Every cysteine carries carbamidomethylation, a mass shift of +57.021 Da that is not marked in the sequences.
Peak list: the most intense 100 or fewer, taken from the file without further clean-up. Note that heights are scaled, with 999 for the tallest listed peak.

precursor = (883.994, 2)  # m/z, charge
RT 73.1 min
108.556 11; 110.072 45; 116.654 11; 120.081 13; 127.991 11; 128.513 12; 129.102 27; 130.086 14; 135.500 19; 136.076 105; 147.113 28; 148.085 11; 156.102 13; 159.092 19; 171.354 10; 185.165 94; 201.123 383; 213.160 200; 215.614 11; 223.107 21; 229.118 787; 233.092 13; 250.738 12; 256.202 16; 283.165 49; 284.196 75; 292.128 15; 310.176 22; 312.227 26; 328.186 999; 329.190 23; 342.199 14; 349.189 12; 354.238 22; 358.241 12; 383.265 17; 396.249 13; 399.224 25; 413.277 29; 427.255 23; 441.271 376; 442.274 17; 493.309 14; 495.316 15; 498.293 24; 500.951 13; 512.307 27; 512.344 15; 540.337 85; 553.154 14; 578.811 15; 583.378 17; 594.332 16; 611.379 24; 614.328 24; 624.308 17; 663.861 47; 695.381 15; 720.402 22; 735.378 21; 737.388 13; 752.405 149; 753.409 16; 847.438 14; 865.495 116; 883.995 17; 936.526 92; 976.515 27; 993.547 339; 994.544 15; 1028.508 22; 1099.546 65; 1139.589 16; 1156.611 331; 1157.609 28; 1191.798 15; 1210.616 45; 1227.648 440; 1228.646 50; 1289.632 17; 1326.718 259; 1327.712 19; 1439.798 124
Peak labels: y1 at 147.113 | y2 at 310.176 | y4 at 594.332 | y5 at 695.381 | y6 at 752.405 | y7 at 865.495 | y8 at 936.526 | y9 at 993.547 | y10 at 1156.611 | y10++ at 578.811 | y11 at 1227.648 | y11++ at 614.328 | y12 at 1326.718 | y12++ at 663.861 | y13 at 1439.798 | y13++ at 720.402 | b2 at 229.118 | b3 at 328.186 | b4 at 441.271 | b5 at 540.337 | b6 at 611.379 | y1-H2O at 129.102 | y1-NH3 at 130.086 | y6-NH3 at 735.378 | y9-NH3 at 976.515 | y10-NH3 at 1139.589 | y11-NH3 at 1210.616 | a2 at 201.123 | a4 at 413.277 | a5 at 512.344 | a6 at 583.378 | precursor++ at 883.995 | IV-CO internal at 185.165 | IV internal at 213.160 | LVA internal at 284.196 | AYG internal at 292.128 | VLV internal at 312.227 | VLVA internal at 383.265 | imm(Y) at 136.076 | b3 isotope at 329.190 | b4 isotope at 442.274 | y6 isotope at 753.409 | y9 isotope at 994.544 | y10 isotope at 1157.609 | y11 isotope at 1228.646 | y12 isotope at 1327.712
Putative peptide: DIVLVAYGALGTQRYK [secure, 99%]
Modified residues: none
Theoretical neutral mass: 1765.9727 Da
Explained intensity: 89%
Order not fixed by the main ion series: D1-I2, Q13-R14

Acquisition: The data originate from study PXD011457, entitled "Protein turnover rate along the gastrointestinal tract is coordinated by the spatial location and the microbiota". The sample was taken from Mus musculus. Digested with trypsin. Dissociation method: HCD.